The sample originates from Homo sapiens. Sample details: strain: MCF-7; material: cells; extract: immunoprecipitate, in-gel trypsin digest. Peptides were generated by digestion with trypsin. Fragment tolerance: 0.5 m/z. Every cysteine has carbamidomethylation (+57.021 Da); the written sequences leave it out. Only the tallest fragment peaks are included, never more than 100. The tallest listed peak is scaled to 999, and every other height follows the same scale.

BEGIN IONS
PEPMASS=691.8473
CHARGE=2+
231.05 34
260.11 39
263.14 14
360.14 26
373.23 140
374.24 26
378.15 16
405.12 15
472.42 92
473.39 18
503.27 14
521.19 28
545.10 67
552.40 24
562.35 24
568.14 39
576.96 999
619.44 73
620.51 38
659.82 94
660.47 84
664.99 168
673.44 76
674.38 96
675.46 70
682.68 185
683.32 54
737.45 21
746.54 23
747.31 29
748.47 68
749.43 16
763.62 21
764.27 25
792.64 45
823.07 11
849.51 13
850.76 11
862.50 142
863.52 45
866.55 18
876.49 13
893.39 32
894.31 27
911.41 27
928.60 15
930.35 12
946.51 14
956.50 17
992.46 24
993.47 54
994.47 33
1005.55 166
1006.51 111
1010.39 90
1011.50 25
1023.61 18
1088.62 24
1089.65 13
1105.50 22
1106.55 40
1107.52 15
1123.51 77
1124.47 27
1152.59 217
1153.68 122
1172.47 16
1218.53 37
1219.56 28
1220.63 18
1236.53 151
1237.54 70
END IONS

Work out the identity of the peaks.
260.11: y2 +IK, 373.23: y3 +L, 472.42: y4 +V, 619.44: y5 +F, 748.47: y6 +E, 862.50: y7 +N, 1005.55: y8 +E(+14.02), 1152.59: y9 +M(+15.99), 576.96: y9^2+, 231.05: b2 +TE, 378.15: b3 +M(+15.99), 521.19: b4 +E(+14.02), 764.27: b6 +NE, 911.41: b7 +F, 1010.39: b8 +V, 1123.51: b9 +L, 1236.53: b10 +I, 360.14: b3-H2O, 747.31: b6-NH3, 893.39: b7-H2O, 992.46: b8-H2O, 993.47: b8-NH3, 1105.50: b9-H2O, 1106.55: b9-NH3, 1218.53: b10-H2O, 682.68: parent-H2O^2+, 374.24: y3 isotope, 473.39: y4 isotope, 620.51: y5 isotope, 749.43: y6 isotope, 863.52: y7 isotope, 994.47: b8-NH3 isotope, 1006.51: y8 isotope, 1011.50: b8 isotope, 1107.52: b9-NH3 isotope, 1124.47: b9 isotope, 1153.68: y9 isotope, 1237.54: b10 isotope

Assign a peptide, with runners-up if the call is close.
TEM(+15.99)E(+14.02)NEFVLIK, probable

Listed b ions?
b2, b3, b4, b6, b7, b8, b9 and b10.

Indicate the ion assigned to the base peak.
At m/z 576.96 the ion is y9^2+, which denotes the last 9 residues (MENEFVLIK), charge 2+.

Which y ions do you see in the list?
y2, y3, y4, y5, y6, y7, y8 and y9.